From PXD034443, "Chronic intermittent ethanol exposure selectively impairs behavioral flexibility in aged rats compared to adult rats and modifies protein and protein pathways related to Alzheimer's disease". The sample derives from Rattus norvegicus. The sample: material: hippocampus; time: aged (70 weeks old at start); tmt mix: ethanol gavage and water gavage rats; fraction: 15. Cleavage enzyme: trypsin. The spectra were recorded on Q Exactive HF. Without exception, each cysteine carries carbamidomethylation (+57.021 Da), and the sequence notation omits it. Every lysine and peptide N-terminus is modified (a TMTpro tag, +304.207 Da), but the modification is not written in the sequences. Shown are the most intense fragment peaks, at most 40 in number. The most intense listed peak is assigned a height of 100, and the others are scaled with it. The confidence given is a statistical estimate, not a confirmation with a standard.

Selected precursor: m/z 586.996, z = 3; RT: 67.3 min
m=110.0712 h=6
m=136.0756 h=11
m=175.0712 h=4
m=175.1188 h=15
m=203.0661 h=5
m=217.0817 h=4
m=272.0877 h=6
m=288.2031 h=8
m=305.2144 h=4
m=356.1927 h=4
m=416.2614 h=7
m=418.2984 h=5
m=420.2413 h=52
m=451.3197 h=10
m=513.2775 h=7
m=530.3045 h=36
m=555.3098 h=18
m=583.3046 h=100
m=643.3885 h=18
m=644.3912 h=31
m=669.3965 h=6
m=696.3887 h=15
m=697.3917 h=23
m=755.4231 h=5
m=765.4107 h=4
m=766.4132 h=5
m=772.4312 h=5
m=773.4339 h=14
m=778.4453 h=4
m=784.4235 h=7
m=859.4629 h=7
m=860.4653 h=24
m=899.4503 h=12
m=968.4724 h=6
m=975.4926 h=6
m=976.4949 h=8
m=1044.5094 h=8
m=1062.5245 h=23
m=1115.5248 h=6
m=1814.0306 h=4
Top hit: LLCSICQEK - good, 90%
Modified residues: only the fixed ones | Formula: C63[13C]14H133N15[15N]4O22S2 | Share of listed intensity explained: 4% | Cleavages seen: 3 of 8 | Source protein: Similar to human chromosome 19 open reading frame 12 (C1h19orf12, D3ZWS2)
Annotation: 305.2144 (tag ion), 418.2984 (b1), 451.3197 (y1), 778.4453 (b4)
Further peaks fit a co-eluting peptide: DYLSDSELNQLR [z=3] - 175.1188 (y1), 288.2031 (y2), 416.2614 (y3), 530.3045 (y4), 583.3046 (b2), 643.3885 (y5), 696.3887 (b3), 772.4312 (y6), 859.4629 (y7)